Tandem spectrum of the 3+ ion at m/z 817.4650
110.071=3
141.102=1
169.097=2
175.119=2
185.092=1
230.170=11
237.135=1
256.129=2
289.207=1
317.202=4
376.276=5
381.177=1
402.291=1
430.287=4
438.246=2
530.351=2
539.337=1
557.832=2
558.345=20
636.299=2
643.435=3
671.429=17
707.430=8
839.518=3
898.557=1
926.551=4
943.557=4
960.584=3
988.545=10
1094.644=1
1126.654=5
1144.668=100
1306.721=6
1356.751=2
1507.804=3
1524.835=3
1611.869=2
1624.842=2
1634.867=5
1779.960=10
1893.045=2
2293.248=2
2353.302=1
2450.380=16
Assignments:
376.276  y_1
539.337  y_2
707.430  y_4
960.584  y_6
1144.668  y_8
1356.751  y_10
1524.835  y_12
1611.869  y_13
1779.960  y_15
1893.045  y_16
317.202  b_1
430.287  b_2
558.345  b_3
671.429  b_4
839.518  b_6
926.551  b_7
1094.644  b_9
1306.721  b_11
943.557  y_6-NH3
1126.654  y_8-H2O
1507.804  y_12-NH3
289.207  a_1
402.291  a_2
530.351  a_3
643.435  a_4
898.557  a_7
2450.380  p
141.102  int. PA-CO
169.097  int. PA
185.092  int. SP
256.129  int. PAS
381.177  int. PAPD
438.246  int. PSPR
230.170  intact tag
Best candidate: [+229.1629]-SLQLPASPAPDPSPRPAYK[+229.1629]
Match confidence: 99%
Mods: a TMT 6/10/11-plex tag on the N-terminus and a TMT 6/10/11-plex tag on K19
Calculated mass: 2449.3735 Da
Matched intensity: 89%
Organism: Homo sapiens
Order not shown by the fragments: P5-A6, P8-A9, P10-D11, P12-S13, P14-R15, P16-A17

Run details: Sample species: Homo sapiens. Experimental condition: material: esophageal biopsy; multiplexed: Barrett's esophagus, paired adjacent normal and non-Barrett's control biopsies. Protease for the digest: trypsin. The mass spectrometer used for acquisition was Q Exactive HF-X. The software merged each recognised isotope cluster into one peak at charge 1.